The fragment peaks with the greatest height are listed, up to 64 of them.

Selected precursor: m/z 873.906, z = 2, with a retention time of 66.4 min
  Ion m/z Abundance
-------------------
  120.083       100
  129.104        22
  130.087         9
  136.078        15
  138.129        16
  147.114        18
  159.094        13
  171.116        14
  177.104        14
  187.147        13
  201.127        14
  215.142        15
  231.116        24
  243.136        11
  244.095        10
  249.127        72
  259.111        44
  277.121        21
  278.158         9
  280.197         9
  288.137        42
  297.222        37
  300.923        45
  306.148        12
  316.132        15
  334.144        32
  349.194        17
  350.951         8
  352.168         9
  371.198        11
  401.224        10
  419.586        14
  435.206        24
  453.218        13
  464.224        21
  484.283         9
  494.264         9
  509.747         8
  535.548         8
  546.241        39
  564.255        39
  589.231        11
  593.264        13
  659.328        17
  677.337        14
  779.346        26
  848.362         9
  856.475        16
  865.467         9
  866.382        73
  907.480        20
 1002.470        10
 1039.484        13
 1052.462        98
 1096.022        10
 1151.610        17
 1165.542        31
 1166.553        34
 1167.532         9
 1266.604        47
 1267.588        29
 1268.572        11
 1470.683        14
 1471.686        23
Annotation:
- 147.11: y1 +K
- 278.16: y2 +M
- 349.19: y3 +A
- 464.22: y4 +D
- 593.26: y5 +E
- 779.35: y6 +W
- 866.38: y7 +S
- 1052.46: y8 +W
- 1165.54: y9 +L
- 1266.60: y10 +T
- 1470.68: y12 +GF
- 277.12: b2 +EF
- 334.14: b3 +G
- 129.10: y1-18
- 130.09: y1-17
- 848.36: y7-18
- 259.11: b2-18
- 316.13: b3-18
- 564.26: b5-18
- 677.34: b6-18
- 249.13: a2
- 306.15: a3
- 187.15: int(TL-28)
- 215.14: int(TL)
- 352.17: int(FGF)
- 401.22: int(TLW)
- 453.22: int(FGFT)
- 120.08: Imm-F
- 159.09: Imm-W
- 1166.55: y9 iso1
- 1471.69: y12 iso1
Peptide call: EFGFTLWSWEDAMK
Est. probability: 99%
Lower-ranked matches: none
Modifications: none
Monoisotopic mass: 1745.7759 Da
Share of listed intensity explained: 62%
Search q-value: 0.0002
Organism: Carnobacterium maltaromaticum
Observed mass: 1745.797 Da
Order taken from the database: E1-F2

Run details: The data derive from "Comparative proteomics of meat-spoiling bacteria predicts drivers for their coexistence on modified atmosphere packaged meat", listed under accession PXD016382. Sample conditions: material: bacterial cells; medium: meat simulation medium; time: exponential growth phase. Digestion of the proteins employed trypsin. Mass spectrometer: Q Exactive HF-X. Fragmentation method: HCD.